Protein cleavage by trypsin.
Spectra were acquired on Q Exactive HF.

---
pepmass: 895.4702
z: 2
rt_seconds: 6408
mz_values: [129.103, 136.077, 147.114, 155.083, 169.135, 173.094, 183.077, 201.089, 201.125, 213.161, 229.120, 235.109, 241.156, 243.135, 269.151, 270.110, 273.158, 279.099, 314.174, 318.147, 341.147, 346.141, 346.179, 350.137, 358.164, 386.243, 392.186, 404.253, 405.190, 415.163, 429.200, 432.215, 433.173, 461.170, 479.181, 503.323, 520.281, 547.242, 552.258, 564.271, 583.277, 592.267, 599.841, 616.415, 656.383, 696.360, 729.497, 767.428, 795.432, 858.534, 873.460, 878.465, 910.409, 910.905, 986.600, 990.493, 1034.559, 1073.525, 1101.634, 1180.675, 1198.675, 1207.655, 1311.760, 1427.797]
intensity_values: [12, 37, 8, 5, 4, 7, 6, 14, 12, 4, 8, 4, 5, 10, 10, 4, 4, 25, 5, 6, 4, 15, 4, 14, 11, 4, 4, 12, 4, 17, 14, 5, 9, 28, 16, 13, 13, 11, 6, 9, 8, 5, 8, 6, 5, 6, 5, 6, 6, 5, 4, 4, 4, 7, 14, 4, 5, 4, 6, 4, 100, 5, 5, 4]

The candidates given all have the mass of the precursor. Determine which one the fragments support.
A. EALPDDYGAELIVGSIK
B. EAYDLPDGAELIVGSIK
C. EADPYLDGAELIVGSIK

Candidate B, EAYDLPDGAELIVGSIK.

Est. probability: 0.99
Annotated peaks: 129.103 y1-H2O, 136.077 Imm-Y, 147.114 y1, 173.094 a2, 183.077 b2-H2O, 201.089 b2, 201.125 int. SI, 213.161 int. IV, 229.120 int. DL, 235.109 int. AY, 243.135 int. EL, 270.110 int. PDG, 279.099 int. YD, 314.174 int. AEL, 341.147 int. PDGA, 346.141 b3-H2O, 350.137 int. AYD, 386.243 y4-H2O, 392.186 int. YDL, 404.253 y4, 461.170 b4-H2O, 479.181 b4, 503.323 y5, 564.271 a5, 583.277 int. PDGAEL, 592.267 b5, 599.841 y12^2, 616.415 y6, 656.383 y13^2, 729.497 y7, 795.432 y15^2, 858.534 y8, 986.600 y10, 1101.634 y11, 1180.675 y12-H2O, 1198.675 y12, 1311.760 y13